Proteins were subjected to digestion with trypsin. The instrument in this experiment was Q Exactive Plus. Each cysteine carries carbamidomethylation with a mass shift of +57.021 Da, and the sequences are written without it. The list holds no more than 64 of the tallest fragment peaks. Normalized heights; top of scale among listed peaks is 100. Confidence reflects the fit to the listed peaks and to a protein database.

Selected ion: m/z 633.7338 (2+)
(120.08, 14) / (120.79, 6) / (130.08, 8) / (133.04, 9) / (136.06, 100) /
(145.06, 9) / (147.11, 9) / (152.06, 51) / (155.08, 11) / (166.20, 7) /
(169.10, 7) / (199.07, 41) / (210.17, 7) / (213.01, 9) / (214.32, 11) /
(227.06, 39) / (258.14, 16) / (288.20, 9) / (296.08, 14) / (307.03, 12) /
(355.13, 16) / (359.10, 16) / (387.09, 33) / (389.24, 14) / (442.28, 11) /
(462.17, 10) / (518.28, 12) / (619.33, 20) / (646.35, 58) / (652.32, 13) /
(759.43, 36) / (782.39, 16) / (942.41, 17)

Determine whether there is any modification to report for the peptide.
Yes. Mods: acetylation on the N-terminus and phosphorylation on S1.

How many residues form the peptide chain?
Length: 9 residues.

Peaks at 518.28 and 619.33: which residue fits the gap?
Subtraction gives 101.05, which matches the residue mass of threonine (T) (101.05).

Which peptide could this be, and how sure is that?
[+42.0106]-S[+79.9663]DCYTELEK
Estimated probability: 99%

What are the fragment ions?
y1-NH3 130.08; immonium C(cam) 133.04; y1 147.11; b2-H3PO4 227.06; y2-H2O 258.14; b2-H2O 307.03; b3-H3PO4 387.09; y3 389.24; y4 518.28; y5 619.33; y6 782.39; y7 942.41

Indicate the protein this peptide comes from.
Protein S100-A16 (S100A16, Q96FQ6), residues 2 to 10.